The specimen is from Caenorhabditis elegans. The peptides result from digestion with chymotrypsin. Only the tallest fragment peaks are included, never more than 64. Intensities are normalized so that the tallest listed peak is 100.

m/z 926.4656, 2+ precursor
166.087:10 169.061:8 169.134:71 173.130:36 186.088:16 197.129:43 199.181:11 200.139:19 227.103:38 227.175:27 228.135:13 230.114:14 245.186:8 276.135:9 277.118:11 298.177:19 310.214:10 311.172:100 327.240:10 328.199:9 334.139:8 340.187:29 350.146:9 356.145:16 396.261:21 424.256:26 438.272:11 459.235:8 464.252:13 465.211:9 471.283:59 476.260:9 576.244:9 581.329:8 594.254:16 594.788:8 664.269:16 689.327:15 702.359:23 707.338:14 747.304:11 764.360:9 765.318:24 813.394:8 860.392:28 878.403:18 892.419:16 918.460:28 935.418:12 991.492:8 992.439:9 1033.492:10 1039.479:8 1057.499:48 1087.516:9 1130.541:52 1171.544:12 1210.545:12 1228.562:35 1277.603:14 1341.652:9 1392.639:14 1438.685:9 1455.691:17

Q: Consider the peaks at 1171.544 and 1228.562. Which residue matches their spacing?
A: Subtraction gives 57.018, which matches the residue mass of glycine (G) (57.021).

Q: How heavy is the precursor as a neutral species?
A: The expression (m/z − 1.00728) × 2 evaluates to 1850.917 Da.

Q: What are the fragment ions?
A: 166.09: y1, 173.13: a2, 276.14: y2-18, 277.12: y2-17, 298.18: b3, 310.21: int(LPV), 311.17: int(PVN), 334.14: y3-17, 356.15: int(PEE), 424.26: int(LPVN), 464.25: y4, 594.25: int(PEEHT), 702.36: y6, 707.34: int(PEEHTI), 813.39: y7-18, 1039.48: y9-18, 1057.50: y9, 1171.54: y10, 1210.55: y11-18, 1228.56: y11, 1341.65: y12, 1455.69: y13

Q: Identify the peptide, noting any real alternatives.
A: SLPVNIGNPEEHTIGQF
Confidence: 0.99

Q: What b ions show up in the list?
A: b3.

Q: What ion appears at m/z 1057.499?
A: m/z 1057.499 is due to y9, that is, the last 9 residues (PEEHTIGQF), charge 1+.

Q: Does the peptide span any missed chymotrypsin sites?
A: None were missed.

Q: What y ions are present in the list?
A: y1, y4, y6, y9, y10, y11, y12 and y13.